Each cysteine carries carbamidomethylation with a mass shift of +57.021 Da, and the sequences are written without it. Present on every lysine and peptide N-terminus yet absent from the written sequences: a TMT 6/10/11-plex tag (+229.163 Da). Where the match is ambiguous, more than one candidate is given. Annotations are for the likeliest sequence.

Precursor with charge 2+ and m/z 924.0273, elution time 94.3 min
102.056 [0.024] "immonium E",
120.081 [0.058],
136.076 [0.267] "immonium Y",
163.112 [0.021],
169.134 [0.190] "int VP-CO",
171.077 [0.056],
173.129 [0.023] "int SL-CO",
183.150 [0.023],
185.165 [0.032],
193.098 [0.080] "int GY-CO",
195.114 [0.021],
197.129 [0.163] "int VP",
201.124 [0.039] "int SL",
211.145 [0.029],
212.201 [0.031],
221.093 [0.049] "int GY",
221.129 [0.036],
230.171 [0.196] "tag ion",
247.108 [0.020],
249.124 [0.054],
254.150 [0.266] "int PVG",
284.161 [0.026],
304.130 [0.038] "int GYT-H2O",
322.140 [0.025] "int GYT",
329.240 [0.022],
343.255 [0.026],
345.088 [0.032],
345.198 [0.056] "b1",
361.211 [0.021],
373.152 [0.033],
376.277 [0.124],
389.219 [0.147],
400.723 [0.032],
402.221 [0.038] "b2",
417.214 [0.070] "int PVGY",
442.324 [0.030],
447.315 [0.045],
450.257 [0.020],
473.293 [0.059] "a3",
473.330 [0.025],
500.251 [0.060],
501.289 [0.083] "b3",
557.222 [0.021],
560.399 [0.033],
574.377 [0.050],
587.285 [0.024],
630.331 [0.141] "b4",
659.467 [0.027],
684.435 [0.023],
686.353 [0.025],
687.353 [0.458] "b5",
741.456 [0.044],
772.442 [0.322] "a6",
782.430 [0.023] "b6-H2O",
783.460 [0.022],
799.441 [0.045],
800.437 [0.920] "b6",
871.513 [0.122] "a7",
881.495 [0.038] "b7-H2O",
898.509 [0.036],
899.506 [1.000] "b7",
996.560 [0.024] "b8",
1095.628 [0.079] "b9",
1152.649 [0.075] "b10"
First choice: DGVEGLVPVGYTSLVL [0.99]
Modifications: only the fixed ones
Error: +5.9 ppm
Explained intensity: 78%
Bonds covered: 10 of 15
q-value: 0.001
Source protein: AP-4 complex accessory subunit RUSC1 (Rusc1, Q8BG26)
Residues: 878-893
Species: Mus musculus
Measured neutral mass: 1846.040 Da

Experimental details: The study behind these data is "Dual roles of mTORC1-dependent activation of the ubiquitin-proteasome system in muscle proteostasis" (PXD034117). The origin of the sample is Mus musculus. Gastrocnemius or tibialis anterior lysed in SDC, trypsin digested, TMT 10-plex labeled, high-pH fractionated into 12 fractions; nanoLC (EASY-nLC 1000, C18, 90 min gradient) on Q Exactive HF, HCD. Sample details: material: skeletal muscle. Digestion of the proteins employed trypsin. Instrument: Q Exactive HF.